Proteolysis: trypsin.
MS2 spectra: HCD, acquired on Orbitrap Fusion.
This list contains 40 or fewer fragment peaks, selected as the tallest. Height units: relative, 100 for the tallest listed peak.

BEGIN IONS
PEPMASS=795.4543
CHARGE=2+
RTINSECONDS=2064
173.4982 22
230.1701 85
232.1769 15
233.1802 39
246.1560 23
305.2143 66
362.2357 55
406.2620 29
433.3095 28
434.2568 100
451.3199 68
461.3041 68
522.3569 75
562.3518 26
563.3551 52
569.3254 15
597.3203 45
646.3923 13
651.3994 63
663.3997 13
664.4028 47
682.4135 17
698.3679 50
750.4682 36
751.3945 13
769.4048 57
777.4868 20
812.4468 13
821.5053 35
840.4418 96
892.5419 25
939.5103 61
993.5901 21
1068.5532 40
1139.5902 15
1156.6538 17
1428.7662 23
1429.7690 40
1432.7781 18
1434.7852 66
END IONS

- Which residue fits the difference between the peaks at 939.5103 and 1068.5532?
  The distance between the peaks is 129.0429, which fits the residue mass of glutamate (E), 129.0426.

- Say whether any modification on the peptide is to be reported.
  Yes, the following: a TMTpro tag on the N-terminus and a TMTpro tag on K9.

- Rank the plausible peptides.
  [TMTpro]-EYTAAVEAK[TMTpro]
Est. probability: 99%
Competing matches: none in contention

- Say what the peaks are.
  * 451.3199 = y1
* 522.3569 = y2
* 651.3994 = y3
* 750.4682 = y4
* 821.5053 = y5
* 892.5419 = y6
* 993.5901 = y7
* 1156.6538 = y8
* 434.2568 = b1
* 597.3203 = b2
* 698.3679 = b3
* 769.4048 = b4
* 840.4418 = b5
* 939.5103 = b6
* 1068.5532 = b7
* 1139.5902 = b8
* 433.3095 = y1-18
* 751.3945 = b4-18
* 406.2620 = a1
* 569.3254 = a2
* 812.4468 = a5
* 305.2143 = tag ion

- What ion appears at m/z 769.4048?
  You are looking at b4 at m/z 769.4048, which corresponds to the first 4 residues (EYTA), charge 1+.